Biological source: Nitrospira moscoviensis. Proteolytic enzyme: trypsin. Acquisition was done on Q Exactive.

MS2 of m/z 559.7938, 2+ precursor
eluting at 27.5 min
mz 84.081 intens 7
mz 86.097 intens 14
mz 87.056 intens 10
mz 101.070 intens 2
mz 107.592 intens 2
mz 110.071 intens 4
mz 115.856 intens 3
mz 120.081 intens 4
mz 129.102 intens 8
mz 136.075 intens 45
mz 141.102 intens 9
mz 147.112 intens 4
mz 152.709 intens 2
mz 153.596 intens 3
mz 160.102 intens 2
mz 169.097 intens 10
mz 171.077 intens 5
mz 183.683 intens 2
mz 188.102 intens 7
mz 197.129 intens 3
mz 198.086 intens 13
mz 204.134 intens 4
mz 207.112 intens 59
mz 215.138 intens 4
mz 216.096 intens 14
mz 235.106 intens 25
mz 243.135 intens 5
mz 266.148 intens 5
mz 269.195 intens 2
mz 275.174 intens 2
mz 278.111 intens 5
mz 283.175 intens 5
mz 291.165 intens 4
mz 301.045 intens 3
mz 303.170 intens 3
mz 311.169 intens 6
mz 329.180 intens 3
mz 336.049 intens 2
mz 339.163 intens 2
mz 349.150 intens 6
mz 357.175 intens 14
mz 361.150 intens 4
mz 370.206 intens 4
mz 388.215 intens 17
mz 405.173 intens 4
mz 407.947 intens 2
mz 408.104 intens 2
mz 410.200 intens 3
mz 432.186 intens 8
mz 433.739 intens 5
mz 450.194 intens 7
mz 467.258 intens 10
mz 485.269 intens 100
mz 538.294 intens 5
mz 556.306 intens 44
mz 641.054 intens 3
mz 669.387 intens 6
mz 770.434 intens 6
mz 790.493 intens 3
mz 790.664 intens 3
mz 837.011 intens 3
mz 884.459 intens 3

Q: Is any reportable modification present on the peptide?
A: No, nothing to report.

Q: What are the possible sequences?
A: AYNTIAPPSGK (99%)

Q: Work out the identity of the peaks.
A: immonium K-NH3 at 84.081; immonium L/I at 86.097; immonium N at 87.056; y1-H2O at 129.102; immonium Y at 136.075; int AP-CO at 141.102; y1 at 147.112; int AP at 169.097; int NT-CO at 188.102; int TI-H2O at 197.129; int NT-H2O at 198.086; y2 at 204.134; a2 at 207.112; int TI at 215.138; int NT at 216.096; b2 at 235.106; y5^2+ at 243.135; int APP at 266.148; int YN at 278.111; y3 at 291.165; int NTI-H2O at 311.169; int NTI at 329.180; int PPSG at 339.163; b3 at 349.150; y4-H2O at 370.206; y4 at 388.215; b4-H2O at 432.186; y9-H2O^2+ at 433.739; b4 at 450.194; y5-H2O at 467.258; y5 at 485.269; y6-H2O at 538.294; y6 at 556.306; y7 at 669.387; y8 at 770.434